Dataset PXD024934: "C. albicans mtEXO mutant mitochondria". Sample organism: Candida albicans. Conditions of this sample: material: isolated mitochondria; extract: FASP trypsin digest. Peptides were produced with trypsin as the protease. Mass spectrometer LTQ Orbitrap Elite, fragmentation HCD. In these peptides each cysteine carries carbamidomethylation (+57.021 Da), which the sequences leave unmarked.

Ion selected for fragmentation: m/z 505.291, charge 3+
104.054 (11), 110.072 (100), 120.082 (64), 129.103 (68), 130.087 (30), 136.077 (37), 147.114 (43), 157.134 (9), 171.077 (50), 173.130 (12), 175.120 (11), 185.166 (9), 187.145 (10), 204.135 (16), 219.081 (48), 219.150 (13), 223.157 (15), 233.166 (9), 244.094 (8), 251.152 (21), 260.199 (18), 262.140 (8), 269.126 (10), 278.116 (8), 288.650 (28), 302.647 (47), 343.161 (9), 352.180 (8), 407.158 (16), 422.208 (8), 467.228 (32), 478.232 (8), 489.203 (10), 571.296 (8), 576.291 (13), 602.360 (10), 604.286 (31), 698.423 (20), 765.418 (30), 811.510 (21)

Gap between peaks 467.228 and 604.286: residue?
Delta = 137.058; match: histidine (H) (residue mass 137.059).

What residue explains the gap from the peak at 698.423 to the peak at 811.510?
The residue mass of leucine or isoleucine (L/I) is 113.084, which matches the gap of 113.087.

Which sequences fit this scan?
HLTDHVLGPNGLLK, probability 99%

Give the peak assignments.
110.072	Imm-H
129.103	y1-H2O
130.087	y1-NH3
147.114	y1
187.145	y3²⁺
223.157	a2
251.152	b2
260.199	y2
269.126	internal-GPN
302.647	b5²⁺
352.180	b6²⁺
467.228	b4
571.296	b11²⁺
576.291	a5
604.286	b5
698.423	y7
811.510	y8